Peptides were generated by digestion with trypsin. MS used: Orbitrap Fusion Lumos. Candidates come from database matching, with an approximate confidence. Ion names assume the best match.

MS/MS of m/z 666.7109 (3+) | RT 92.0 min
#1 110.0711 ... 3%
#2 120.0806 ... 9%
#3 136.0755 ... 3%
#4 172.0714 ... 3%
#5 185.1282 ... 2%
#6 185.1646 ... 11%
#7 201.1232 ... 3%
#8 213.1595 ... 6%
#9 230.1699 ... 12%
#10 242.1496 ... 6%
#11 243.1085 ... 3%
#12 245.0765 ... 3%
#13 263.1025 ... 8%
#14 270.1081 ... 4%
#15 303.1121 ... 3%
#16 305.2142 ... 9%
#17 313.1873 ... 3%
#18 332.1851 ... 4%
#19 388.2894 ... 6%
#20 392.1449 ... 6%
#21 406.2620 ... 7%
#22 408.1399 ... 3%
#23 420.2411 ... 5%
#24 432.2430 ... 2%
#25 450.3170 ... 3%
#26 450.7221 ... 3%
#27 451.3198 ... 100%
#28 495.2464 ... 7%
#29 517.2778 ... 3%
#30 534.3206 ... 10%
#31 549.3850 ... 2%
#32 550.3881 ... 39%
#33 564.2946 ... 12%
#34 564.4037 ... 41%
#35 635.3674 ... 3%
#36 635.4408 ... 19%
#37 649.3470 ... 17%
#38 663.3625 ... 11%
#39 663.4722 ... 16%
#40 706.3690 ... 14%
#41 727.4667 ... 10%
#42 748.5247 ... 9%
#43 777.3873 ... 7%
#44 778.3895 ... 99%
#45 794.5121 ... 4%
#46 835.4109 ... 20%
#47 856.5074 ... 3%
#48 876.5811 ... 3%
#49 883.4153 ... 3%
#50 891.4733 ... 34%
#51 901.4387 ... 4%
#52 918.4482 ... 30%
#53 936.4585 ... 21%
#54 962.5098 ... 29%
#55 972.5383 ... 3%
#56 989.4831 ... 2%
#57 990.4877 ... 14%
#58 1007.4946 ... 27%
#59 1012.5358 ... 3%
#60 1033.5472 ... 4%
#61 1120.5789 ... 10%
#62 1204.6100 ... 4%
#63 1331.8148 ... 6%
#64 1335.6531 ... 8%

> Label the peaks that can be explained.
451.32 y1, 550.39 y2, 663.47 y3, 794.51 y4, 420.24 b1, 564.29 b3, 663.36 b4, 778.39 b5, 891.47 b6, 962.51 b7, 1033.55 b8, 1204.61 b10, 1335.65 b11, 635.37 a4, 172.07 internal GN, 185.13 internal IA, 185.16 internal LV-CO, 213.16 internal LV, 243.11 internal AGN, 303.11 internal GNM, 313.19 internal IAAG, 305.21 intact tag

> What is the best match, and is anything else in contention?
[TMTpro]-DSGVDIAAGNMLVK[TMTpro]
Est. probability: 99%
Looks chimeric with: [TMTpro]-TQDGETALQLAIK[TMTpro], charge 3, m/z 666.06; its peaks: 534.32 b2, 564.40 y2, 635.44 y3, 649.35 b3, 706.37 b4, 748.52 y4, 835.41 b5, 876.58 y5, 936.46 b6, 1007.49 b7, 1120.58 b8